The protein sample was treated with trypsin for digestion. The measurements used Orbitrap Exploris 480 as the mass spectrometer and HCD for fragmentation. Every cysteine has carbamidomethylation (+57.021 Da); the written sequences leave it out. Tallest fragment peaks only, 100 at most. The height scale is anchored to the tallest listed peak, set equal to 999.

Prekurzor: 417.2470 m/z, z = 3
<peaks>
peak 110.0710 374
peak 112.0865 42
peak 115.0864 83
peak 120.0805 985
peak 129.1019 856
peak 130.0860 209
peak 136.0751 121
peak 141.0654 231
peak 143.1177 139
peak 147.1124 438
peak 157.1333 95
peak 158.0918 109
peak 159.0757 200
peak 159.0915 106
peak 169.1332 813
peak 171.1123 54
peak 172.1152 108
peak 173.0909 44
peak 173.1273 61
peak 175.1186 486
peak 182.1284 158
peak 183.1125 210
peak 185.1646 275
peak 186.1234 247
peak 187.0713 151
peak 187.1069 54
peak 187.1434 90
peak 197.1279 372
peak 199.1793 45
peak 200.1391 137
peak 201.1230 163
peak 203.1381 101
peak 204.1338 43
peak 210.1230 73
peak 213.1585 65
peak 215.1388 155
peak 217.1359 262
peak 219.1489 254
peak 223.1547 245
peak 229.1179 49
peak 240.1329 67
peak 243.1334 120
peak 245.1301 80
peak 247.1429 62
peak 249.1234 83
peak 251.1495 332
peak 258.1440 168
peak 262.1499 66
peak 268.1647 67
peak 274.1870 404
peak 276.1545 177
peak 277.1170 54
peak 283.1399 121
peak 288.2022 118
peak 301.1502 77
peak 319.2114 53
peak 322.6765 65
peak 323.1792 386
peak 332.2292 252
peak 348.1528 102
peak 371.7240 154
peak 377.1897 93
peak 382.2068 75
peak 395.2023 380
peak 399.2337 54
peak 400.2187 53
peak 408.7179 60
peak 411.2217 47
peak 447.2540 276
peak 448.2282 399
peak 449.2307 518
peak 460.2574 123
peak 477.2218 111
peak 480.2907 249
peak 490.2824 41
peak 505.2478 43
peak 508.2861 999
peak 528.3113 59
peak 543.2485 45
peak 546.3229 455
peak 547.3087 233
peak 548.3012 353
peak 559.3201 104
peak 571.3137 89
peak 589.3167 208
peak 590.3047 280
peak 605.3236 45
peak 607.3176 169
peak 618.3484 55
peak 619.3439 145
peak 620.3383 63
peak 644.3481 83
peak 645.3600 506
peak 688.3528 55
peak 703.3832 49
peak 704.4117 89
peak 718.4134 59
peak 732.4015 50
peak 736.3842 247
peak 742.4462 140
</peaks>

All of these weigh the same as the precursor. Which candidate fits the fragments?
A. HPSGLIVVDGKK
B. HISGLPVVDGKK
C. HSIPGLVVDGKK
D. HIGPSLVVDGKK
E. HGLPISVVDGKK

Answer: B
Matched b and y ions stand at 5 for A, 10 for B, 5 for C, 6 for D and 5 for E.

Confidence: 99%
Annotated peaks: 147.11 is y1, 332.23 is y3, 447.25 is y4, 546.32 is y5, 742.45 is y7, 371.72 is y7^2, 251.15 is b2, 395.20 is b4, 508.29 is b5, 704.41 is b7, 129.10 is y1-H2O, 130.09 is y1-NH3, 528.31 is y5-H2O, 377.19 is b4-H2O, 223.15 is a2, 480.29 is a5, 240.13 is int. ISG-H2O, 258.14 is int. ISG, 268.16 is int. GLP, 301.15 is int. DGK, 400.22 is int. VDGK, 411.22 is int. PVVD, 110.07 is imm. H